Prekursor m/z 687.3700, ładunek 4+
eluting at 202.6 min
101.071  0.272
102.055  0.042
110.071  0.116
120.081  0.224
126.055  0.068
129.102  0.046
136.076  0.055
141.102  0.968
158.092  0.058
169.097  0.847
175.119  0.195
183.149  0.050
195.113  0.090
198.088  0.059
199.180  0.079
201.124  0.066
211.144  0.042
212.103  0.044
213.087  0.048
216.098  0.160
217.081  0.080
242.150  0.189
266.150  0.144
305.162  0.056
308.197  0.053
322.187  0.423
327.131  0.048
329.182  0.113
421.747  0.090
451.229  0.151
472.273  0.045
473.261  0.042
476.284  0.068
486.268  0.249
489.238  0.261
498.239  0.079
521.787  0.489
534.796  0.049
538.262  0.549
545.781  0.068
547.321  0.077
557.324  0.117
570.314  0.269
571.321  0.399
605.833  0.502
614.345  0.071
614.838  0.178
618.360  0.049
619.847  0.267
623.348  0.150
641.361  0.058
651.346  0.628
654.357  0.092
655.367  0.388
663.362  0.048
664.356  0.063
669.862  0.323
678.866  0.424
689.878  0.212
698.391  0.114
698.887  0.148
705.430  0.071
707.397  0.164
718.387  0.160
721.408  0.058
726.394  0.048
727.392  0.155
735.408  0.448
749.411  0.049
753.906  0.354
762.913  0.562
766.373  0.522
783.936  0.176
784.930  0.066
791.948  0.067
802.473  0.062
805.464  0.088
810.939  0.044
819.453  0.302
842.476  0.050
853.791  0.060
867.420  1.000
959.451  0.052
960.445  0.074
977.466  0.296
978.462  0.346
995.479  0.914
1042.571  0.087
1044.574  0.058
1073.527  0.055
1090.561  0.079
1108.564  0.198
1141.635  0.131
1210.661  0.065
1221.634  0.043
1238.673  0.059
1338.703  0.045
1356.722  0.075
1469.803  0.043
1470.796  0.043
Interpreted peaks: y1+ = 175.119, y2+ = 322.187, y3+ = 451.229, y4+ = 538.262, y5+ = 651.346, y6+ = 766.373, y7+ = 867.420, y8+ = 995.479, y8++ = 498.239, y9+ = 1108.564, b2+ = 169.097, b3+ = 266.150, b5+ = 476.284, b6+ = 547.321, b7+ = 618.360, b12++ = 570.314, b13+ = 1210.661, b13++ = 605.833, b14++ = 655.367, b15++ = 698.887, b16++ = 762.913, b17++ = 819.453, y1-NH3+ = 158.092, y2-NH3+ = 305.162, y8-H2O+ = 977.466, y8-H2O++ = 489.238, y9-H2O+ = 1090.561, y9-H2O++ = 545.781, b15-H2O++ = 689.878, b16-H2O++ = 753.906, b17-NH3++ = 810.939, a2+ = 141.102, int. PL-CO = 183.149, int. PP = 195.113, int. SQ-H2O = 198.088, int. LS = 201.124, int. PL = 211.144, int. SQ = 216.098, int. TD = 217.081, int. QL = 242.150, int. PPL = 308.197, int. SQL = 329.182, Imm-Q = 101.071, Imm-E = 102.055, Imm-H = 110.071, Imm-F = 120.081, y8-H2O+ iso1 = 978.462
Matches:
  APPPLAAALAHEAVSQLLQTDLSEFR with an M+1 precursor, fairly confident, 90%
Modifications: none | Elemental formula: C123H197N33O38 | Monoisotopic mass: 2744.4497 Da | From protein: Protein phosphatase 1F (PPM1F, P49593) | Location: 71-96 | Organism: Homo sapiens | Residues whose order the peaks leave open: A1-P2, P4-L5, A8-E12

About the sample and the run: Species: Homo sapiens. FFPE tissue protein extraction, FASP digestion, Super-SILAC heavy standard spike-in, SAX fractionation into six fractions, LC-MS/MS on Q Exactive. Sample conditions: material: prostate tissue, formalin-fixed paraffin-embedded; method: Super-SILAC spike-in standard, SAX fractionation, Q Exactive; extract: whole cell protein extract, FASP digest. Proteins were digested with trypsin. Tandem mass spectra were obtained by HCD.